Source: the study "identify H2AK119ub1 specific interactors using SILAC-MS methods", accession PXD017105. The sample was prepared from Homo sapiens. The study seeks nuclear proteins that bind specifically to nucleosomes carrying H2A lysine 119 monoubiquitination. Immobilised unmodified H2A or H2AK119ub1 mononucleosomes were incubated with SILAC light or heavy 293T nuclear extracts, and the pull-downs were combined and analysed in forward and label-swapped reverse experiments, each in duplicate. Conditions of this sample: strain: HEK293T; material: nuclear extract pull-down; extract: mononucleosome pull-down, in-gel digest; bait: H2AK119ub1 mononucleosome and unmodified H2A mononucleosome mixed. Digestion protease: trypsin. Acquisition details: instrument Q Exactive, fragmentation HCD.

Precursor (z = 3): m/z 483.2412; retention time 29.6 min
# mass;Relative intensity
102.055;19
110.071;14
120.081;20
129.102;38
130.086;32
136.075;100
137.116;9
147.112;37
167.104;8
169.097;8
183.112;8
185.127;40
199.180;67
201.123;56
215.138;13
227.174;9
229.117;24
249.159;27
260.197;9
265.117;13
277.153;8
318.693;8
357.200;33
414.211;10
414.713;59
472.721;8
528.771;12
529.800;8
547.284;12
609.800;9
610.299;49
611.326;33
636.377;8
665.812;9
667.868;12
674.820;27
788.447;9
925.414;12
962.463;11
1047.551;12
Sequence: VEYLDDR[Label:13C(6)15N(4)]NTFR[Label:13C(6)15N(4)]
Posterior probability: 0.99
Could also be: none
Modified residues: a heavy SILAC label on R7 and a heavy SILAC label on R11
Formula: C50[13C]12H94N10[15N]8O21
Monoisotopic mass: 1446.7006 Da
Cleavages seen: 7 of 10
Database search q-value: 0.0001
From protein: Cellular tumor antigen p53 (TP53, P04637)
Protein positions: 203-213
Protein's organism: Homo sapiens
Observed mass: 1446.702 Da
Peak identities: 102.055 is imm(E) | 120.081 is imm(F) | 136.075 is imm(Y) | 185.127 is y1 | 201.123 is a2 | 229.117 is b2 | 249.159 is int(YL-28) | 277.153 is int(YL) | 357.200 is y5^2+ | 414.713 is y6^2+ | 528.771 is y8^2+ | 547.284 is y4 | 610.299 is y9^2+ | 665.812 is y10-18^2+ | 674.820 is y10^2+